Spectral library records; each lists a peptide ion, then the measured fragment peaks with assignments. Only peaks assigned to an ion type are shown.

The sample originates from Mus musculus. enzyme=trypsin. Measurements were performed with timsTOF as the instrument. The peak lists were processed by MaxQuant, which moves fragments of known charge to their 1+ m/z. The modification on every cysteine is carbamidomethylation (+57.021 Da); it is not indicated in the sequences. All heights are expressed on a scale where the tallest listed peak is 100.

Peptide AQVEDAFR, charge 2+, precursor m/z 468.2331
(72.082, 100) [V immonium]
(120.081, 81) [F immonium]
(200.103, 77) [b2]
(736.362, 75) [y6]
(637.294, 42) [y5]
(183.077, 35) [b2-NH3]
(175.120, 34) [y1]
(84.045, 32) [E-H2O immonium]
(102.055, 32) [E immonium]
(393.223, 26) [y3]
(158.093, 22) [y1-NH3]
(101.072, 20) [Q immonium]
(508.250, 13) [y4]
(88.040, 10) [D immonium]
(846.409, 9) [y7-H2O]
(847.400, 6) [y7-NH3]
(172.108, 4) [a2]
(415.181, 3) [internal VEDA]
(157.109, 3) [y1-H2O]
(305.160, 3) [y2-NH3]
(299.172, 2) [b3]
(112.087, 2) [R-NH3 immonium]
How sure: 99%

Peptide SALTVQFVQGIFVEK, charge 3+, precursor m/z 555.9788
(120.081, 100) [F immonium]
(692.399, 22) [y6]
(131.081, 19) [a2]
(803.428, 19) [y7-NH3]
(129.102, 18) [y1-H2O]
(820.455, 17) [y7]
(159.076, 17) [b2]
(522.292, 15) [y4]
(276.155, 12) [y2]
(258.145, 12) [y2-H2O]
(355.197, 10) [b4-H2O]
(147.112, 10) [y1]
(454.267, 9) [b5-H2O]
(600.335, 7) [b6]
(802.442, 7) [y7-H2O]
(318.182, 7) [internal GIF]
(373.208, 7) [b4]
(272.160, 6) [b3]
(130.086, 6) [y1-NH3]
(376.187, 5) [internal FVE]
(329.181, 5) [internal TVQ]
(141.065, 5) [b2-H2O]
(729.392, 5) [b7-H2O]
(1066.594, 5) [y9]
(919.521, 4) [y8]
(417.249, 4) [internal GIFV]
(299.170, 4) [internal QGI]
(244.165, 3) [a3]
How sure: 99%